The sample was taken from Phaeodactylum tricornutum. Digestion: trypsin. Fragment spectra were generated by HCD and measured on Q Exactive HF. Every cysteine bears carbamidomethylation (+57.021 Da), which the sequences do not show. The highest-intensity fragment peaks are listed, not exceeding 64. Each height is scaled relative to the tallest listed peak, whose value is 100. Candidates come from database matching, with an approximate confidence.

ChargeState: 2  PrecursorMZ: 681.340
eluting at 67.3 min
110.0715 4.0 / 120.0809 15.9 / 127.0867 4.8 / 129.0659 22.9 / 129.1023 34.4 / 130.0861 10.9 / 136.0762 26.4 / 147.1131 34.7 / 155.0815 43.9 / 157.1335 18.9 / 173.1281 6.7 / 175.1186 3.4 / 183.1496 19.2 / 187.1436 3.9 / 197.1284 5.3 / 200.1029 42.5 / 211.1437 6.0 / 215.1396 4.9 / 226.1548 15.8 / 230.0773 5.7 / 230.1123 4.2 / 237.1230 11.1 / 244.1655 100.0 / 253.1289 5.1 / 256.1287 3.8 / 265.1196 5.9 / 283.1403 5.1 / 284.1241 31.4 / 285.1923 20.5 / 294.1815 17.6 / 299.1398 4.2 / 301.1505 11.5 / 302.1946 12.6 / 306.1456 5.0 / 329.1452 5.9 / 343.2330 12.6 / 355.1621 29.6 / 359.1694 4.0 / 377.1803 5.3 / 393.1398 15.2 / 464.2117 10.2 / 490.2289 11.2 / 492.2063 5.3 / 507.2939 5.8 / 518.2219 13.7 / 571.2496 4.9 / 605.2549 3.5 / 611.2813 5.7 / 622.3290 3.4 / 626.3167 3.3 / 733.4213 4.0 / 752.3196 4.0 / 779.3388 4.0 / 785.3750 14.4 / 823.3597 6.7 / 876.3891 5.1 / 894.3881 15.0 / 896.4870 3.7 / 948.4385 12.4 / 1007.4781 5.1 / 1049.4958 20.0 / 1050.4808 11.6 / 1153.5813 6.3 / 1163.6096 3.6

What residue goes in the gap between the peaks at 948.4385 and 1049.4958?
Between the peaks lies a gap of 101.0573, matching threonine (T), for which the residue mass is 101.0477.

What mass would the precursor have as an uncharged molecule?
Computed: 1360.665 Da. Method: (m/z − 1.00728) × 2.

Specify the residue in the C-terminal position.
K, lysine.

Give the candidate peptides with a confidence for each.
AGAITYYDNVFK (near certain)

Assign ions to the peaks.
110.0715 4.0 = unassigned / 120.0809 15.9 = Imm-F / 127.0867 4.8 = unassigned / 129.0659 22.9 = b2 / 129.1023 34.4 = y1-H2O / 130.0861 10.9 = y1-NH3 / 136.0762 26.4 = Imm-Y / 147.1131 34.7 = y1 / 155.0815 43.9 = unassigned / 157.1335 18.9 = unassigned / 173.1281 6.7 = unassigned / 175.1186 3.4 = unassigned / 183.1496 19.2 = unassigned / 187.1436 3.9 = unassigned / 197.1284 5.3 = unassigned / 200.1029 42.5 = b3 / 211.1437 6.0 = unassigned / 215.1396 4.9 = unassigned / 226.1548 15.8 = unassigned / 230.0773 5.7 = unassigned / 230.1123 4.2 = unassigned / 237.1230 11.1 = unassigned / 244.1655 100.0 = unassigned / 253.1289 5.1 = unassigned / 256.1287 3.8 = unassigned / 265.1196 5.9 = unassigned / 283.1403 5.1 = unassigned / 284.1241 31.4 = unassigned / 285.1923 20.5 = unassigned / 294.1815 17.6 = y2 / 299.1398 4.2 = unassigned / 301.1505 11.5 = unassigned / 302.1946 12.6 = unassigned / 306.1456 5.0 = unassigned / 329.1452 5.9 = int DNV / 343.2330 12.6 = unassigned / 355.1621 29.6 = unassigned / 359.1694 4.0 = unassigned / 377.1803 5.3 = unassigned / 393.1398 15.2 = int YDN / 464.2117 10.2 = unassigned / 490.2289 11.2 = unassigned / 492.2063 5.3 = int YDNV / 507.2939 5.8 = y4 / 518.2219 13.7 = unassigned / 571.2496 4.9 = unassigned / 605.2549 3.5 = unassigned / 611.2813 5.7 = unassigned / 622.3290 3.4 = unassigned / 626.3167 3.3 = unassigned / 733.4213 4.0 = unassigned / 752.3196 4.0 = unassigned / 779.3388 4.0 = unassigned / 785.3750 14.4 = unassigned / 823.3597 6.7 = unassigned / 876.3891 5.1 = unassigned / 894.3881 15.0 = unassigned / 896.4870 3.7 = unassigned / 948.4385 12.4 = y7 / 1007.4781 5.1 = unassigned / 1049.4958 20.0 = y8 / 1050.4808 11.6 = b10-H2O / 1153.5813 6.3 = unassigned / 1163.6096 3.6 = unassigned

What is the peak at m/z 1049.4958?
m/z 1049.4958 is labelled y8, which refers to the last 8 residues (TYYDNVFK), charge 1+.

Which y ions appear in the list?
y1, y2, y4, y7 and y8.

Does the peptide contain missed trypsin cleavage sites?
It has none.

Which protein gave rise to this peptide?
Formamidase (PTTT1_LOCUS40112, A0A8J9XAC2), residues 248 to 259.